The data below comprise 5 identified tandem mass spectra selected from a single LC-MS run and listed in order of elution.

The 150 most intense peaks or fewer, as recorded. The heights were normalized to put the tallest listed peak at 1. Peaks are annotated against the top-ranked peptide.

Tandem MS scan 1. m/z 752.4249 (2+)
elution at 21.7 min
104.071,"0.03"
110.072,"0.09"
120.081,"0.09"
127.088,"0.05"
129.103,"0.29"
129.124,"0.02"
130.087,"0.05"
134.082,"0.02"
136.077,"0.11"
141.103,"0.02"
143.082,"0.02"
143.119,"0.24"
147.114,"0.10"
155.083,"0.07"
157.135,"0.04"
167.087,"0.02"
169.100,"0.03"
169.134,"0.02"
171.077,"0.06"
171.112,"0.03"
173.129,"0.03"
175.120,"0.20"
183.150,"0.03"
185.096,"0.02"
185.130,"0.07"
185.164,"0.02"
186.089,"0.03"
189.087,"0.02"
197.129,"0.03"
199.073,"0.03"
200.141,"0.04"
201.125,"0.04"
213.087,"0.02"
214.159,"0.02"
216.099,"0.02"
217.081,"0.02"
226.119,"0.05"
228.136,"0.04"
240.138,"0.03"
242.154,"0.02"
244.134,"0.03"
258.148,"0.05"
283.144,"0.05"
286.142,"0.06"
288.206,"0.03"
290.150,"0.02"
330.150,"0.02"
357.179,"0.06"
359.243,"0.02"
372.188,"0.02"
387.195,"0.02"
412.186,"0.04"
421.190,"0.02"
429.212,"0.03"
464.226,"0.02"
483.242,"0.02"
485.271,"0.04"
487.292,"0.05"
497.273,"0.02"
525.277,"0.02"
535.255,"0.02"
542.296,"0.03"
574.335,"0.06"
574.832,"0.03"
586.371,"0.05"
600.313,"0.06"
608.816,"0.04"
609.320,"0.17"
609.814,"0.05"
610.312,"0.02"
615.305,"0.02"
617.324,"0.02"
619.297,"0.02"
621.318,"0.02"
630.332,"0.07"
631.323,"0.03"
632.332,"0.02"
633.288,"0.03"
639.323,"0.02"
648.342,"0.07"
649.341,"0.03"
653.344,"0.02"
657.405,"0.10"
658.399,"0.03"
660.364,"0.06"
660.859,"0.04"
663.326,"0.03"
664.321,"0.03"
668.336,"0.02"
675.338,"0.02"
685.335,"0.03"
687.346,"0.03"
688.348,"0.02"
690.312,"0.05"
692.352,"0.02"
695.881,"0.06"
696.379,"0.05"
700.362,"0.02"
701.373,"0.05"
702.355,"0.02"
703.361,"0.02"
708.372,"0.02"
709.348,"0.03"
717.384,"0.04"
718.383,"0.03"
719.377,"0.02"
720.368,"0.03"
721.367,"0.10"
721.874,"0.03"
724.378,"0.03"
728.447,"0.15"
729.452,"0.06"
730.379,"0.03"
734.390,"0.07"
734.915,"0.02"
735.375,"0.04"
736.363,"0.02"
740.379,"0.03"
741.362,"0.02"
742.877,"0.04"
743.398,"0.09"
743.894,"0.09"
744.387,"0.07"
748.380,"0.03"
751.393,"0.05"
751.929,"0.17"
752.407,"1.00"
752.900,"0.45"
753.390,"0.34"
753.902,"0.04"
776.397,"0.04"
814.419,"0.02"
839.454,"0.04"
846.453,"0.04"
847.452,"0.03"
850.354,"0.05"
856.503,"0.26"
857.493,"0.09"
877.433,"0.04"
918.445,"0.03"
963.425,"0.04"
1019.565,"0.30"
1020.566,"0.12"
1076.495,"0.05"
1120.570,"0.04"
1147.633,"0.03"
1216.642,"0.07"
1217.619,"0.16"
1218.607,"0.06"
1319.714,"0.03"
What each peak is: 175.120 = y1; 288.206 = y2; 359.243 = y3; 487.292 = y4; 586.371 = y5; 657.405 = y6; 728.447 = y7; 856.503 = y8; 1019.565 = y9; 574.335 = y10^2+; 1319.714 = y12; 660.364 = y12^2+; 695.881 = y13^2+; 185.130 = b2; 242.154 = b3; 357.179 = b4; 485.271 = b5; 648.342 = b6; 776.397 = b7; 1216.642 = b12; 608.816 = b12^2+; 630.332 = b6-18; 631.323 = b6-17; 600.313 = b12-17^2+; 157.135 = a2; 214.159 = a3; 372.188 = internal-AGDK; 535.255 = internal-DKYQ; 136.077 = immonium Y; 574.832 = y10^2+ isotope; 632.332 = b6-17 isotope; 649.341 = b6 isotope; 696.379 = y13^2+ isotope; 729.452 = y7 isotope; 1020.566 = y9 isotope
Interpretation: LAGDKYQAAVQALR, very strong, 99%
Elemental formula: C66H110N20O20 | Theoretical neutral mass: 1502.8205 Da | Mass error: +9.8 ppm | Intensity explained: 27% | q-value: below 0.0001

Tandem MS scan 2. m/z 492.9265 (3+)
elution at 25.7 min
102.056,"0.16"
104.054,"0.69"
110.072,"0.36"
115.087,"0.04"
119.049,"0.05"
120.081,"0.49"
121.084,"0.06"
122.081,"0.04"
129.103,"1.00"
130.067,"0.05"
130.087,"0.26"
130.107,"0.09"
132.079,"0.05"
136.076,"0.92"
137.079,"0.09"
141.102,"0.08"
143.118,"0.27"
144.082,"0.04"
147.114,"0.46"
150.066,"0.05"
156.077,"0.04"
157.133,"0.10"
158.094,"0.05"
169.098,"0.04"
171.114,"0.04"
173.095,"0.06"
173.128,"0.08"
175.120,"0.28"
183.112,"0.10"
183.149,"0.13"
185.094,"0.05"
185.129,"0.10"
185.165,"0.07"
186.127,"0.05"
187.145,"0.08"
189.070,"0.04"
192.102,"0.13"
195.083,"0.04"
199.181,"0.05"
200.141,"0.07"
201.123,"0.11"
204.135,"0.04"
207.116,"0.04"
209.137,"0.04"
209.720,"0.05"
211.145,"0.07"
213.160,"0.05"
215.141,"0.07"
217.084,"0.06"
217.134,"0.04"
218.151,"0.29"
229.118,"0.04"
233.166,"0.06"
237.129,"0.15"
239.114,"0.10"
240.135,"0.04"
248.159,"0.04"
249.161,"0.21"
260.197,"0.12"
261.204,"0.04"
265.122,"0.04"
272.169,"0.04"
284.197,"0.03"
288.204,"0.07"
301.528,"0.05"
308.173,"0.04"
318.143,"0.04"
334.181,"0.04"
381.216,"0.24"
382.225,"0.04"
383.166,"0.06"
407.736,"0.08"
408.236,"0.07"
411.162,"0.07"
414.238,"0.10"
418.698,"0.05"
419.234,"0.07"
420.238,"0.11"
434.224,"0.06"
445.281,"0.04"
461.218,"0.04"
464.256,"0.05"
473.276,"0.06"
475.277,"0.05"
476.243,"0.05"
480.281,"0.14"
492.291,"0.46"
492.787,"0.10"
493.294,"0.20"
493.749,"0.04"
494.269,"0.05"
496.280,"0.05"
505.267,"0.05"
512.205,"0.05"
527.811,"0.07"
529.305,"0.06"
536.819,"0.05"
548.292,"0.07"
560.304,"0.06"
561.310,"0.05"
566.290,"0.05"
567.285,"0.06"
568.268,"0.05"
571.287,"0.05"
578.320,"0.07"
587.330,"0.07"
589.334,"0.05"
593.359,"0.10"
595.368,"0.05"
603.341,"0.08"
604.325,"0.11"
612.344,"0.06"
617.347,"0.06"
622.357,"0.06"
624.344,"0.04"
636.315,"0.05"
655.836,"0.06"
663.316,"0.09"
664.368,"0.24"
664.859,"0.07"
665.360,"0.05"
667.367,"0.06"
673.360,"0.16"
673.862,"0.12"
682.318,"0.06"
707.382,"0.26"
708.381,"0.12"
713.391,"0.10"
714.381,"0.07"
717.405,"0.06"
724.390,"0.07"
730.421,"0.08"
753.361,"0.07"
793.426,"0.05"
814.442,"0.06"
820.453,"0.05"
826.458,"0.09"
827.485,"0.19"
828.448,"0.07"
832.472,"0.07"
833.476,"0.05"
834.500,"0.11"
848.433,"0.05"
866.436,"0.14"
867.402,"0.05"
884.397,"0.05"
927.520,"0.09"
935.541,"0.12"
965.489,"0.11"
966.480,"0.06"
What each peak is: 147.114 = y1; 218.151 = y2; 381.216 = y3; 480.281 = y4; 593.359 = y5; 834.500 = y8; 935.541 = y9; 536.819 = y10^2+; 587.330 = y11^2+; 673.360 = y13^2+; 189.070 = b2; 884.397 = b9; 129.103 = y1-18; 130.087 = y1-17; 200.141 = y2-18; 201.123 = y2-17; 527.811 = y10-18^2+; 578.320 = y11-18^2+; 664.859 = y13-17^2+; 284.197 = internal-ALV; 411.162 = internal-GDTH; 104.054 = immonium M; 110.072 = immonium H; 136.076 = immonium Y; 130.107 = y1-18 isotope; 137.079 = immonium Y isotope; 665.360 = y13-17^2+ isotope; 673.862 = y13^2+ isotope
Interpretation: MGDTHTGLALVYAK, very strong, 99%
Elemental formula: C65H105N17O20S | Theoretical neutral mass: 1475.7442 Da | Mass error: +9.1 ppm | Intensity explained: 38% | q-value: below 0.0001

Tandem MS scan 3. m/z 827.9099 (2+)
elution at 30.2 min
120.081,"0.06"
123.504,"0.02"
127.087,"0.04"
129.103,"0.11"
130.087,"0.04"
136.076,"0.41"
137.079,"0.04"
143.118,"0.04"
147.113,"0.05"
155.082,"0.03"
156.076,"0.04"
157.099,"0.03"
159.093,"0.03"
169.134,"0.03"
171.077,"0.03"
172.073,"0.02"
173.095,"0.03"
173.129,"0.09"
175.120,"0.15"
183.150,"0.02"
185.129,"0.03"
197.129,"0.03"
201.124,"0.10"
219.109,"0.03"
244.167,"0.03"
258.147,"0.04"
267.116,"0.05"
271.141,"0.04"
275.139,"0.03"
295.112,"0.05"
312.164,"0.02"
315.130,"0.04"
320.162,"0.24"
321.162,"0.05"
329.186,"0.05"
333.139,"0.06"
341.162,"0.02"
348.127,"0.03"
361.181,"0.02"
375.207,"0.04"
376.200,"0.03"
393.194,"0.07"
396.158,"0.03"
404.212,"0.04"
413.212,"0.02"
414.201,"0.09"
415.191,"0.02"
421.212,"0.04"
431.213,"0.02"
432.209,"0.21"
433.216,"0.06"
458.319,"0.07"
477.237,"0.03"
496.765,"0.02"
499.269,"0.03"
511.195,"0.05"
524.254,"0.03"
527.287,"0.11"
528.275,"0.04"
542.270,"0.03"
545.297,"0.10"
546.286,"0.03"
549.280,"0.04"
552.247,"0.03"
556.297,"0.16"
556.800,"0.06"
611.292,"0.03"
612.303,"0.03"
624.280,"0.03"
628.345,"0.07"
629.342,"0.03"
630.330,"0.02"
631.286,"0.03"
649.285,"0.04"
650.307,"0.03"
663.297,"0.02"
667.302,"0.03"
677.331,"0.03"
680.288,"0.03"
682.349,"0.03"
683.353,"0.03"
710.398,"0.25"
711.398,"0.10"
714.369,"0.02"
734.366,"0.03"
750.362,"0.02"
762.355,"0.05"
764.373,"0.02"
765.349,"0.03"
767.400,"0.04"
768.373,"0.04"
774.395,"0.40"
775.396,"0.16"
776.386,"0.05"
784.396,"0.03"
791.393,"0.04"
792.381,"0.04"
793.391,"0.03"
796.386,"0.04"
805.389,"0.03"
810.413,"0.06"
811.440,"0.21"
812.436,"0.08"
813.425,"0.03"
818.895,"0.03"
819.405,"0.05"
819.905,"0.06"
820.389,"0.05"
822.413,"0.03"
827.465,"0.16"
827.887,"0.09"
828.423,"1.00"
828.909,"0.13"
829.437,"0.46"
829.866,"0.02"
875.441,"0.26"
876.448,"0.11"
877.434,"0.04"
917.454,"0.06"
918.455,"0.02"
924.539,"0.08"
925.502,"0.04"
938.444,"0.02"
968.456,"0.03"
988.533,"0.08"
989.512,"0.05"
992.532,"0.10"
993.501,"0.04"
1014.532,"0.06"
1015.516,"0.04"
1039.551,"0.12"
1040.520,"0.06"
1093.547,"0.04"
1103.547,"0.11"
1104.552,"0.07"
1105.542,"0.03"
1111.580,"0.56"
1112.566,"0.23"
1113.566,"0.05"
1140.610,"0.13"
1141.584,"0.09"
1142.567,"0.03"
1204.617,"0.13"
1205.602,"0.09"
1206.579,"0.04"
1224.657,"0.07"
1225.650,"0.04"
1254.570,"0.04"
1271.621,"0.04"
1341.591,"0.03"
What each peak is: 175.120 = y1; 393.194 = y3; 549.280 = y5; 677.331 = y6; 774.395 = y7; 875.441 = y8; 988.533 = y9; 1103.547 = y10; 1204.617 = y11; 157.099 = b2; 320.162 = b3; 552.247 = b5; 710.398 = y7-64; 811.440 = y8-64; 1039.551 = y10-64; 1140.610 = y11-64; 762.355 = b7-18; 129.103 = a2; 524.254 = a5; 818.895 = p-18^2+; 819.405 = p-17^2+; 396.158 = internal-YMT; 431.213 = internal-TDIT; 136.076 = immonium Y; 137.079 = immonium Y isotope; 321.162 = b3 isotope; 711.398 = y7-64 isotope; 775.396 = y7 isotope; 819.905 = p-17^2+ isotope; 876.448 = y8 isotope; 1104.552 = y10 isotope
Interpretation: GVYMTDITPQGVAM[Oxidation]R, very strong, 99%
Elemental formula: C70H115N19O23S2 | Theoretical neutral mass: 1653.7855 Da | Mass error: +11.9 ppm | Intensity explained: 32% | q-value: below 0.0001

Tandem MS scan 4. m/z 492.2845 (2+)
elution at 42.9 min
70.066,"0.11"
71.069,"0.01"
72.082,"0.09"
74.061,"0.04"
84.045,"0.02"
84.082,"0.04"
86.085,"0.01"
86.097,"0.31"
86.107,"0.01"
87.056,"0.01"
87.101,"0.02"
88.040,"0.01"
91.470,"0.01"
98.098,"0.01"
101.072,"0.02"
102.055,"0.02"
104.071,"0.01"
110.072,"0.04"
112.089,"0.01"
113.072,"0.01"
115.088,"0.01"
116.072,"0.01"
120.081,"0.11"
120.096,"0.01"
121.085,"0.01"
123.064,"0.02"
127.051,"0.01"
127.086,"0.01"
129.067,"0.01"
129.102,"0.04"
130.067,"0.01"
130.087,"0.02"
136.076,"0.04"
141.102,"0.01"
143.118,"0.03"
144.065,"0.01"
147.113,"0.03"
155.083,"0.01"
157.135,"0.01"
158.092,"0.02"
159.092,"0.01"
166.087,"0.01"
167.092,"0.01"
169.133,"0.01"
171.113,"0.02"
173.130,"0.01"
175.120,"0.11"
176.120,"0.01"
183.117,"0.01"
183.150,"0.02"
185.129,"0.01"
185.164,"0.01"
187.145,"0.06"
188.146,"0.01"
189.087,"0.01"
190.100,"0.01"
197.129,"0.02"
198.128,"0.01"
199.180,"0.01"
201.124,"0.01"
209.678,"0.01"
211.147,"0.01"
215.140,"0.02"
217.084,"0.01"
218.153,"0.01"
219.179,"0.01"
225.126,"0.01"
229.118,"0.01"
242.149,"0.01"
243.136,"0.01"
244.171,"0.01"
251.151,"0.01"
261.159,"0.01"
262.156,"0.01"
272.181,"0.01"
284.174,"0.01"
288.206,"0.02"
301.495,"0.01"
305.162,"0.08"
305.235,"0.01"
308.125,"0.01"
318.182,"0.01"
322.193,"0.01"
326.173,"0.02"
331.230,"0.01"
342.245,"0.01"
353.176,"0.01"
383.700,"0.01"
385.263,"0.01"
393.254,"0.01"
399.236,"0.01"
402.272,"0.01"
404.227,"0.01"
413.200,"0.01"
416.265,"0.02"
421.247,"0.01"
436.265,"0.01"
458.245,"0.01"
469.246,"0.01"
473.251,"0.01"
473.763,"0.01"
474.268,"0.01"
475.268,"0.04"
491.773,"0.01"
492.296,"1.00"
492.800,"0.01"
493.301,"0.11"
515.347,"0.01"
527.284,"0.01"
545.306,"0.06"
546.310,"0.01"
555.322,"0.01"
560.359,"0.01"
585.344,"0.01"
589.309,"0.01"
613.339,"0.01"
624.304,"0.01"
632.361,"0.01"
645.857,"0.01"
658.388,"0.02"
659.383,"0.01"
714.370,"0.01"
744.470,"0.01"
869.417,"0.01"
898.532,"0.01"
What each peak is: 175.120 = y1; 288.206 = y2; 416.265 = y3; 545.306 = y4; 658.388 = y5; 225.126 = b2; 326.173 = b3; 158.092 = y1-17; 399.236 = y3-17; 421.247 = b4-18; 84.045 = a1; 197.129 = a2; 74.061 = immonium T; 86.097 = immonium L/I; 101.072 = immonium Q; 102.055 = immonium E; 87.101 = immonium L/I isotope; 546.310 = y4 isotope
Interpretation: [Gln->pyro-Glu]-QLTLEQLR, very strong, 99%
Elemental formula: C43H74N12O14 | Theoretical neutral mass: 982.5447 Da | Mass error: +9.9 ppm | Intensity explained: 23% | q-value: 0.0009

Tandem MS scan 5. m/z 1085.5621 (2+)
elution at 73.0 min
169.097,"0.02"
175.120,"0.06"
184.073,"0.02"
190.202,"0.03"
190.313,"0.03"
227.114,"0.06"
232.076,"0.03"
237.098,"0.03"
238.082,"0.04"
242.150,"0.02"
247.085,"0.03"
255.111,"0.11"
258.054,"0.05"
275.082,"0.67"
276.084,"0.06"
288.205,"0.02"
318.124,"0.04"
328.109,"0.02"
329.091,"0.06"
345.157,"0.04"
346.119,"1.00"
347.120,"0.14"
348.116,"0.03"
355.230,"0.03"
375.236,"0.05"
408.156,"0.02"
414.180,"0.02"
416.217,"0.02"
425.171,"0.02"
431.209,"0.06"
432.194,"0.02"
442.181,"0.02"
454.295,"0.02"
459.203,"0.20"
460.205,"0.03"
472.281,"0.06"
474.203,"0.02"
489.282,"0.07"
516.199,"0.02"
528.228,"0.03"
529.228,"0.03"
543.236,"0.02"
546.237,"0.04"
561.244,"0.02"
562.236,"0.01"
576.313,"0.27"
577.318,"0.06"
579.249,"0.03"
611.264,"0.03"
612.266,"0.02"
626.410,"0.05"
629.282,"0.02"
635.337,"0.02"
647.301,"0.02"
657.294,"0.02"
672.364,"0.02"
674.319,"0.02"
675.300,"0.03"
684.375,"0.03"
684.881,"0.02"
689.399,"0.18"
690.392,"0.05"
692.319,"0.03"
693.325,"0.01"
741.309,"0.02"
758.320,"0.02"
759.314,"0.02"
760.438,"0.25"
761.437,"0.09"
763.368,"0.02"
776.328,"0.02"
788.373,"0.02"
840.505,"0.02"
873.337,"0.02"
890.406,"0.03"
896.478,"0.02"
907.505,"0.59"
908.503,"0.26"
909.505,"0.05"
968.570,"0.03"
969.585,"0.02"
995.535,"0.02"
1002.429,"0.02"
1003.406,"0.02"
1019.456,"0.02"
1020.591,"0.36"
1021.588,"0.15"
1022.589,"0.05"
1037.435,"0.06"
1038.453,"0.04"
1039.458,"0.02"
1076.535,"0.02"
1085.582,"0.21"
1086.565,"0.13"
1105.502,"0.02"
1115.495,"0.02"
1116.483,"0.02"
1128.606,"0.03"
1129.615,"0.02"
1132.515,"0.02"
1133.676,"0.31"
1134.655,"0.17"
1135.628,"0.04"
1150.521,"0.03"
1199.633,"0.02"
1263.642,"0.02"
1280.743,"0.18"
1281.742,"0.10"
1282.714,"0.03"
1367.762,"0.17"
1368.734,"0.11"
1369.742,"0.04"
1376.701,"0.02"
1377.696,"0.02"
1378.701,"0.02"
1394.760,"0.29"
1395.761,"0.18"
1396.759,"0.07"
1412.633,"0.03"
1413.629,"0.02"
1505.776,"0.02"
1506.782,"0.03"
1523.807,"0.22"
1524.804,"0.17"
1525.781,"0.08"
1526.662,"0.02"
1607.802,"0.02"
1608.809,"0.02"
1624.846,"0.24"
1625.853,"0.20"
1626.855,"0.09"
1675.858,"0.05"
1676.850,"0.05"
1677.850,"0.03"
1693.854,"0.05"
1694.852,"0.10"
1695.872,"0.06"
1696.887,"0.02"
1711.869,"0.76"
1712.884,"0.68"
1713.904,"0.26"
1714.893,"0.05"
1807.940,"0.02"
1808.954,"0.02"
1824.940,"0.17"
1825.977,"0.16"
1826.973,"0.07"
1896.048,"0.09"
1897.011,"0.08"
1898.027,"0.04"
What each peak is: 175.120 = y1; 288.205 = y2; 375.236 = y3; 489.282 = y4; 576.313 = y5; 689.399 = y6; 760.438 = y7; 907.505 = y8; 1020.591 = y9; 1133.676 = y10; 1280.743 = y11; 1523.807 = y13; 1896.048 = y17; 275.082 = b2; 346.119 = b3; 459.203 = b4; 546.237 = b5; 776.328 = b7; 1037.435 = b9; 1150.521 = b10; 672.364 = y6-17; 1506.782 = y13-17; 1807.940 = y16-17; 258.054 = b2-17; 328.109 = b3-18; 329.091 = b3-17; 442.181 = b4-17; 528.228 = b5-18; 629.282 = b6-18; 758.320 = b7-18; 759.314 = b7-17; 873.337 = b8-17; 1132.515 = b10-18; 247.085 = a2; 318.124 = a3; 431.209 = a4; 1076.535 = p-18^2+; 232.076 = internal-C[Carbamidomethyl]A; 432.194 = internal-C[Carbamidomethyl]AIS; 276.084 = b2 isotope; 347.120 = b3 isotope; 460.205 = b4 isotope; 577.318 = y5 isotope; 761.437 = y7 isotope; 908.503 = y8 isotope; 909.505 = y8 2nd isotope; 1021.588 = y9 isotope; 1022.589 = y9 2nd isotope; 1281.742 = y11 isotope; 1524.804 = y13 isotope; 1808.954 = y16-17 isotope
Interpretation: NC[Carbamidomethyl]AISTENFLIFALSNSLR, very strong, 99%
Elemental formula: C95H152N26O30S | Theoretical neutral mass: 2169.0888 Da | Mass error: +9.6 ppm | Intensity explained: 50% | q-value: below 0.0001

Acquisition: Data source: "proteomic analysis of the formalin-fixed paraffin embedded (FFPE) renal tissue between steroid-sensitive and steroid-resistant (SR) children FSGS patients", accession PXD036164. The analysed material came from Homo sapiens. Pediatric focal segmental glomerulosclerosis patients were compared by steroid response to find proteins and pathways linked to steroid resistance. Formalin-fixed paraffin-embedded renal biopsies from steroid-sensitive and steroid-resistant patients were profiled by label-free LC-MS/MS proteomics. The sample: material: kidney biopsy, formalin-fixed paraffin-embedded; clinical group: focal segmental glomerulosclerosis (children). Digest: trypsin. MS instrument: Q Exactive HF | fragmentation: HCD.